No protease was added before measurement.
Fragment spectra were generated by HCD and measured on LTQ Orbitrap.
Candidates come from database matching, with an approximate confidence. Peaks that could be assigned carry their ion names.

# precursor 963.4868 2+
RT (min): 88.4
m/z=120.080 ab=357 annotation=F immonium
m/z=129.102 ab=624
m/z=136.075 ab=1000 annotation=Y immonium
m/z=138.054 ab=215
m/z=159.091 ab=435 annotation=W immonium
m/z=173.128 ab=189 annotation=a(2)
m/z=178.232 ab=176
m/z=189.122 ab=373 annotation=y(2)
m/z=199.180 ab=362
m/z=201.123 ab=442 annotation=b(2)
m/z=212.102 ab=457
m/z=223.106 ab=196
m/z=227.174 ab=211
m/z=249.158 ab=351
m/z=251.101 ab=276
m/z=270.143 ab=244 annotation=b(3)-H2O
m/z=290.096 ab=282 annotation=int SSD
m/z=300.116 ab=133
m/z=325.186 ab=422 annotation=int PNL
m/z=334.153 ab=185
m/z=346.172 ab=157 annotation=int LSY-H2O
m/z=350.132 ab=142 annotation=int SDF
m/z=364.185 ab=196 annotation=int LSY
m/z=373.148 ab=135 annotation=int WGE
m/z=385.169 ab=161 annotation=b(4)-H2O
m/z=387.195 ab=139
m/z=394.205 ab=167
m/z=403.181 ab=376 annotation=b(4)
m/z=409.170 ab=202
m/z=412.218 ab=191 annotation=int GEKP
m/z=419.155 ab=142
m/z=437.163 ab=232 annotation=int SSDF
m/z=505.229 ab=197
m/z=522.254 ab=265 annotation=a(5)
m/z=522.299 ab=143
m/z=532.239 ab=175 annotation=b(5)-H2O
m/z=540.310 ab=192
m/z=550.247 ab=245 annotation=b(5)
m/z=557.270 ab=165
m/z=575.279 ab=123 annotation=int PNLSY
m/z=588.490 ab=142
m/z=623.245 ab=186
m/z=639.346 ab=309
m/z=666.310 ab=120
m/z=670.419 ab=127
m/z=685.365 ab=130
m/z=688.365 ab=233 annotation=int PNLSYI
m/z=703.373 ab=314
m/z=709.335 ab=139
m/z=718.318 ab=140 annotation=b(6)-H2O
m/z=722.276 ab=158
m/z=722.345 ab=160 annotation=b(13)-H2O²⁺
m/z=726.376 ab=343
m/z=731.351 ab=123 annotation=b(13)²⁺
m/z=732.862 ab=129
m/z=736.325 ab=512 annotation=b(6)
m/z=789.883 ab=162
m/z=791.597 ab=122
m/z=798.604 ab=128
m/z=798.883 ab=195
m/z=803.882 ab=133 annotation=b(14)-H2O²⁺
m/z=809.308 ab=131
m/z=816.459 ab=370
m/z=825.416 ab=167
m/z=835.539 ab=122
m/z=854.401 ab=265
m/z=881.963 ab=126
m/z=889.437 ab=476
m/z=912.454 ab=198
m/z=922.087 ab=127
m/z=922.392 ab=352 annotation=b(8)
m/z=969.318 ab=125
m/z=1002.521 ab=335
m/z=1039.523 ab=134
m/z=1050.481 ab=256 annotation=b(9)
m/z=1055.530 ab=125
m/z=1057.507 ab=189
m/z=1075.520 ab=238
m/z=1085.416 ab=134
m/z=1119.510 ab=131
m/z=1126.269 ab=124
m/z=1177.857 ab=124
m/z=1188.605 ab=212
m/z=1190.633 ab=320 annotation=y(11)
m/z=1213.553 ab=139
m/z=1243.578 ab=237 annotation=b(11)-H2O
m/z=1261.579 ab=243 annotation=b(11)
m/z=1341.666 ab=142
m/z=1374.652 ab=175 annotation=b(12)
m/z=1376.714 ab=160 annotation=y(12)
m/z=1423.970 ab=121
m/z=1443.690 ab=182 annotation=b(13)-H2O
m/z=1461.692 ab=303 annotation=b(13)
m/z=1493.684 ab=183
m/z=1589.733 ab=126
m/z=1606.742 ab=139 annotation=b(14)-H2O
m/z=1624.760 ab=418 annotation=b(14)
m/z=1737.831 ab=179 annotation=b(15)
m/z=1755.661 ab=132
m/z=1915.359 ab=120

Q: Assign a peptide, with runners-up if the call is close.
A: {"LSSDFWGEKPNLSYIIG": 0.99}

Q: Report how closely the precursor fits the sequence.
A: The calculated value is m/z 963.4858, and the resulting error is +1.0 ppm.

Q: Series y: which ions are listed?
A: y2, y11 and y12.

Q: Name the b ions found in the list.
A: b2, b4, b5, b6, b8, b9, b11, b12, b13, b14 and b15.

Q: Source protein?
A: Complement C3 (C3, P01024), residues 1607 to 1623.